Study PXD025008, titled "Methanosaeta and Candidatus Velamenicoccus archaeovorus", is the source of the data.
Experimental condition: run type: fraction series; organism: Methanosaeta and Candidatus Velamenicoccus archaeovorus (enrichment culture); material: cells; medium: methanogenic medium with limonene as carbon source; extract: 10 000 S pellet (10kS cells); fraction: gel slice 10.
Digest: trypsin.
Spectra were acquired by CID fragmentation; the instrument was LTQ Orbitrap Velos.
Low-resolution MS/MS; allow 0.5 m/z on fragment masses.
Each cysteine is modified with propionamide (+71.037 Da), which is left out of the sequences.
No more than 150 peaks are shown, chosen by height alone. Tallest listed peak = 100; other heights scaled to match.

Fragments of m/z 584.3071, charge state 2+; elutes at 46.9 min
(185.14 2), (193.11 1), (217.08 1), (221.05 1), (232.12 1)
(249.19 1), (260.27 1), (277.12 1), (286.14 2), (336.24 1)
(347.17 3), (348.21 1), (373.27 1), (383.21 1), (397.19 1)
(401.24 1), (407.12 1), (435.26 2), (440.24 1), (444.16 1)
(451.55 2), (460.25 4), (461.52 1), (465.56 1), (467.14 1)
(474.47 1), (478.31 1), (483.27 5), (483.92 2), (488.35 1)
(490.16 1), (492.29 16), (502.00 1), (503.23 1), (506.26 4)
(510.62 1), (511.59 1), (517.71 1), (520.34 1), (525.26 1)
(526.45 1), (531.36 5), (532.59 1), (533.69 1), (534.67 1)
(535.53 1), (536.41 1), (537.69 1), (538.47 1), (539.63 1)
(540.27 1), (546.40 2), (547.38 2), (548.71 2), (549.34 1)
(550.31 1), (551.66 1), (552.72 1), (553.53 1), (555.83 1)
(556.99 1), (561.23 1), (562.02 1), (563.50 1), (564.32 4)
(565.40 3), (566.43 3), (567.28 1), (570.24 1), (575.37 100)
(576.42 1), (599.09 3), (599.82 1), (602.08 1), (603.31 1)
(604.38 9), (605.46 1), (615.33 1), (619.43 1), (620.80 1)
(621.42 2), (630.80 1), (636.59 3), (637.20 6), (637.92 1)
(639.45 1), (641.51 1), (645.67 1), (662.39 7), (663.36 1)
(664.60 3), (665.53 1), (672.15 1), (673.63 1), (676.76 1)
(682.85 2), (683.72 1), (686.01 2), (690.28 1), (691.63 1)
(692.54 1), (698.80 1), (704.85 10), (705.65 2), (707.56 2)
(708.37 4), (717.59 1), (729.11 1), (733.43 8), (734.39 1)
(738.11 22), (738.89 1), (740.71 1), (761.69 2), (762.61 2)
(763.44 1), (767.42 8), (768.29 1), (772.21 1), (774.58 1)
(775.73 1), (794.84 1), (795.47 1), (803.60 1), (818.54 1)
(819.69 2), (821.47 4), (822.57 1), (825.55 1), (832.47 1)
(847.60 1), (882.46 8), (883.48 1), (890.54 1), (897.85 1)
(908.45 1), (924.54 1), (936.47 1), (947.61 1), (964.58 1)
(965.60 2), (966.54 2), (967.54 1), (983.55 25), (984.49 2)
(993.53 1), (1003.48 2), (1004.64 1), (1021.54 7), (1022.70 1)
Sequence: ALTDYGCIIK (0.99)
Modifications: only the fixed ones
Mass error: -0.8 ppm
Ions assigned:
  547.38 y4+
  604.38 y5+
  767.42 y6+
  882.46 y7+
  983.55 y8+
  492.29 y8++
  564.32 b5+
  621.42 b6+
  1021.54 b9+
  483.27 y8-H2O++
  575.37 precursor-H2O++
  605.46 y5+ isotope
  768.29 y6+ isotope
  883.48 y7+ isotope
  984.49 y8+ isotope
  1022.70 b9+ isotope